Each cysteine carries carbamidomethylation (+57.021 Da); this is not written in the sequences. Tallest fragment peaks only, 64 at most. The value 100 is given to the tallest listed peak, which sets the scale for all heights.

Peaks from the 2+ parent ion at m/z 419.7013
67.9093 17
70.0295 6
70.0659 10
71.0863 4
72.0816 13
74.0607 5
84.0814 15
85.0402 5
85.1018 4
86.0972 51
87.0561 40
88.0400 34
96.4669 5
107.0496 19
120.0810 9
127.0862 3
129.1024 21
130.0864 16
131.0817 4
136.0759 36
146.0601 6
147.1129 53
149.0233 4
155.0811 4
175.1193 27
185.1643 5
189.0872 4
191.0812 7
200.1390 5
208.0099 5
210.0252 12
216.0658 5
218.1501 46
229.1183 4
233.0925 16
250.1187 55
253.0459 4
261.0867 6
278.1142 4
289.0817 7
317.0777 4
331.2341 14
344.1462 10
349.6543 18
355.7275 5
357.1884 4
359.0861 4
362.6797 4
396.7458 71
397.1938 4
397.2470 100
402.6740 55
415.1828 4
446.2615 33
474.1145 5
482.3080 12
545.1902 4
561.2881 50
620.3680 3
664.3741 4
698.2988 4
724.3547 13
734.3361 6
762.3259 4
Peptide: NYDDIAK
Chance of being right: 99%
Modified residues: none | Elemental formula: C36H55N9O14 | Error: +1.4 ppm | Backbone bonds with an ion: 6 of 6 | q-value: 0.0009 | Observed mass: 837.388 Da
Annotated peaks:
67.9093 17 ?
70.0295 6 ?
70.0659 10 ?
71.0863 4 ?
72.0816 13 ?
74.0607 5 ?
84.0814 15 immonium K-17
85.0402 5 ?
85.1018 4 ?
86.0972 51 immonium L/I
87.0561 40 a1
88.0400 34 immonium D
96.4669 5 ?
107.0496 19 ?
120.0810 9 ?
127.0862 3 ?
129.1024 21 y1-18
130.0864 16 y1-17
131.0817 4 ?
136.0759 36 immonium Y
146.0601 6 ?
147.1129 53 y1
149.0233 4 ?
155.0811 4 ?
175.1193 27 ?
185.1643 5 ?
189.0872 4 ?
191.0812 7 ?
200.1390 5 y2-18
208.0099 5 ?
210.0252 12 ?
216.0658 5 ?
218.1501 46 y2
229.1183 4 internal-DI
233.0925 16 ?
250.1187 55 a2
253.0459 4 ?
261.0867 6 b2-17
278.1142 4 b2
289.0817 7 ?
317.0777 4 ?
331.2341 14 y3
344.1462 10 internal-DDI
349.6543 18 ?
355.7275 5 ?
357.1884 4 ?
359.0861 4 ?
362.6797 4 y6^2+
396.7458 71 ?
397.1938 4 ?
397.2470 100 ?
402.6740 55 ?
415.1828 4 internal-DDIA
446.2615 33 y4
474.1145 5 ?
482.3080 12 ?
545.1902 4 ?
561.2881 50 y5
620.3680 3 ?
664.3741 4 ?
698.2988 4 ?
724.3547 13 y6
734.3361 6 ?
762.3259 4 ?

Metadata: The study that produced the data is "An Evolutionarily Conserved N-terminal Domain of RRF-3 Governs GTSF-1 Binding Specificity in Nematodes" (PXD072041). The study covers Caenorhabditis briggsae and Pristionchus pacificus. The digesting enzyme was trypsin. Spectra were recorded on Q Exactive Plus using HCD fragmentation.